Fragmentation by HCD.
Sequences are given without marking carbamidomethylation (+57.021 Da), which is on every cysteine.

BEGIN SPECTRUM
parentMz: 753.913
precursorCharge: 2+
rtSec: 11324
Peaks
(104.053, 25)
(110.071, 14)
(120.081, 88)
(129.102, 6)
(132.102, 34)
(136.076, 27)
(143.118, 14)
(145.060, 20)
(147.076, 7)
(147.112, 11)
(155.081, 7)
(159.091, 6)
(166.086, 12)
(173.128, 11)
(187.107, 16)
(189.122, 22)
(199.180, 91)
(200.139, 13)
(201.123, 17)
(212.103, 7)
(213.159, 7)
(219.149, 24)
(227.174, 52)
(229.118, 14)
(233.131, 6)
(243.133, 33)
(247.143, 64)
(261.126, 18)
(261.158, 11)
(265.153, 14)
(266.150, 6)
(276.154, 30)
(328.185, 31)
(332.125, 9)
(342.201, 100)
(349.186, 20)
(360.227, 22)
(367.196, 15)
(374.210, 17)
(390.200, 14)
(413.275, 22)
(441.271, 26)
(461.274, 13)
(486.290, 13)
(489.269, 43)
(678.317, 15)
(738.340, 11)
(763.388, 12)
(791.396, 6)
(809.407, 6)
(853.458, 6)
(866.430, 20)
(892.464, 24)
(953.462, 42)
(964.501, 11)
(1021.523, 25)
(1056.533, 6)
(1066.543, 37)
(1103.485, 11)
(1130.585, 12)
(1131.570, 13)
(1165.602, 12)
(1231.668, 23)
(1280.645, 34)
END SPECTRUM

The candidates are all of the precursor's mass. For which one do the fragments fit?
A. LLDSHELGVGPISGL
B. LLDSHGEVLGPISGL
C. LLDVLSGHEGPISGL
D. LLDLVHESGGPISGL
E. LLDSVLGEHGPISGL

Option: C; peptide: LLDVLSGHEGPISGL. Ion matches (b and y): 11 for A, 11 for B, 16 for C, 12 for D and 13 for E.

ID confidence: 99%
Peaks accounted for: 110.071 is imm. H | 132.102 is y1 | 145.060 is int. SG | 155.081 is int. GP | 173.128 is int. LS-CO | 189.122 is y2 | 199.180 is a2 | 201.123 is int. LS | 213.159 is int. VL | 227.174 is b2 | 229.118 is int. LD | 276.154 is y3 | 328.185 is int. LDV | 342.201 is b3 | 413.275 is a4 | 441.271 is b4 | 486.290 is y5 | 791.396 is y8-H2O | 809.407 is y8 | 866.430 is y9 | 953.462 is y10 | 964.501 is b9 | 1021.523 is b10 | 1066.543 is y11 | 1165.602 is y12 | 1231.668 is b12 | 1280.645 is y13